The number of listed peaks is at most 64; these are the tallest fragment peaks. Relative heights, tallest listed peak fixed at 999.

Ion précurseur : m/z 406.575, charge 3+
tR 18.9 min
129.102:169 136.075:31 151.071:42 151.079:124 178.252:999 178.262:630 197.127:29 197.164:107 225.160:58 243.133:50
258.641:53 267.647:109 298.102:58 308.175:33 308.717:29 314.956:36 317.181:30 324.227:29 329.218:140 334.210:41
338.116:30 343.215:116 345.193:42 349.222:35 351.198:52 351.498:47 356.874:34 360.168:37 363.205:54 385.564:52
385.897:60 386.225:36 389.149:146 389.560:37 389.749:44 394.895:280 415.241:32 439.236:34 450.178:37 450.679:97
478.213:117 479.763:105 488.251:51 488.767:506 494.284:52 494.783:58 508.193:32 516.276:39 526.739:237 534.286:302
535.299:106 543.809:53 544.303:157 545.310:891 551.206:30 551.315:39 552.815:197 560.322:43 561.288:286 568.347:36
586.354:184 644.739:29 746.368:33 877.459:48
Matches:
1. KLVTSKGDKEL	99%
PTMs: none
Calculated monoisotopic mass: 1216.7027 Da
Intensity explained: 31%
Bond coverage: 7 of 10
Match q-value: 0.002
Protein's organism: Homo sapiens
Neutral mass: 1216.703 Da
Marked peaks:
129.102:169 [?] 136.075:31 [?] 151.071:42 [?] 151.079:124 [?] 178.252:999 [?] 178.262:630 [?] 197.127:29 [?] 197.164:107 [?] 225.160:58 [b2-NH3] 243.133:50 [y2-H2O]
258.641:53 [?] 267.647:109 [?] 298.102:58 [?] 308.175:33 [?] 308.717:29 [?] 314.956:36 [?] 317.181:30 [TSK internal] 324.227:29 [b3-NH3] 329.218:140 [b6++] 334.210:41 [?]
338.116:30 [?] 343.215:116 [?] 345.193:42 [y6++] 349.222:35 [?] 351.198:52 [?] 351.498:47 [?] 356.874:34 [?] 360.168:37 [?] 363.205:54 [?] 385.564:52 [?]
385.897:60 [?] 386.225:36 [?] 389.149:146 [?] 389.560:37 [?] 389.749:44 [?] 394.895:280 [?] 415.241:32 [b8++] 439.236:34 [y8++] 450.178:37 [?] 450.679:97 [?]
478.213:117 [?] 479.763:105 [y9-H2O++] 488.251:51 [?] 488.767:506 [y9++] 494.284:52 [?] 494.783:58 [?] 508.193:32 [?] 516.276:39 [?] 526.739:237 [?] 534.286:302 [?]
535.299:106 [b10-NH3++] 543.809:53 [b10++] 544.303:157 [?] 545.310:891 [y10++] 551.206:30 [?] 551.315:39 [?] 552.815:197 [?] 560.322:43 [?] 561.288:286 [y5] 568.347:36 [?]
586.354:184 [?] 644.739:29 [?] 746.368:33 [?] 877.459:48 [y8]

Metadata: Sample species: Homo sapiens. Sample conditions: material: brain tumor tissue; clinical group: medulloblastoma; extract: HLA class I immunoprecipitation (W6/32). Proteolytic digestion was not part of the sample preparation. Fragmentation by CID; spectra measured on Orbitrap Fusion Lumos.